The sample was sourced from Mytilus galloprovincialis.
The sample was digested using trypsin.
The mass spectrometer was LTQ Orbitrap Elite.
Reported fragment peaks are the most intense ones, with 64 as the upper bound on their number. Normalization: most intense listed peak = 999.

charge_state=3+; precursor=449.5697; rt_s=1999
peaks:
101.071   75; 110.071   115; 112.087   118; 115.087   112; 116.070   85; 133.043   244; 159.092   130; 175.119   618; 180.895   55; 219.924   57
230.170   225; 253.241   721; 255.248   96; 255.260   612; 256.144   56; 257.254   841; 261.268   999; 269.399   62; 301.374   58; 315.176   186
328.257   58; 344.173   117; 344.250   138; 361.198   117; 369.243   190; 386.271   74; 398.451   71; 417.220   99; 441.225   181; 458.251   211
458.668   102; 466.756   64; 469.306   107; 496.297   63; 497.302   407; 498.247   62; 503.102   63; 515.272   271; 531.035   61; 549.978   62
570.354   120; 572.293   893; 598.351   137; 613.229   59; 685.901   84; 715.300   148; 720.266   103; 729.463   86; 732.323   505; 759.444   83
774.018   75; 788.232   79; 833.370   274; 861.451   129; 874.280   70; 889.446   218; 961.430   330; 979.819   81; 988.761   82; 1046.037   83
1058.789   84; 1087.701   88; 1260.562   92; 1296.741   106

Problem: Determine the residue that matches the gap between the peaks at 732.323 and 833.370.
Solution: The gap amounts to 101.047; the matching residue is threonine (T) at residue mass 101.048.

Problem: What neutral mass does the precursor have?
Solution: The m/z less the proton mass (1.00728), all multiplied by 3, is 1345.687 Da.

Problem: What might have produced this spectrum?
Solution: [+229.1629]-RQTC[+57.0215]GGPWR, 99%

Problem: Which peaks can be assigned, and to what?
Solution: immonium Q 101.07, immonium R-NH3 112.09, immonium C(cam) 133.04, immonium W 159.09, y1 175.12, cleaved tag 230.17, y2-NH3 344.17, y2 361.20, b1 386.27, y3-NH3 441.23, y3 458.25, b2-NH3 497.30, y4-NH3 498.25, y4 515.27, y5 572.29, b3-NH3 598.35, y6-NH3 715.30, y6 732.32, y7 833.37, a6 861.45, b6 889.45, y8 961.43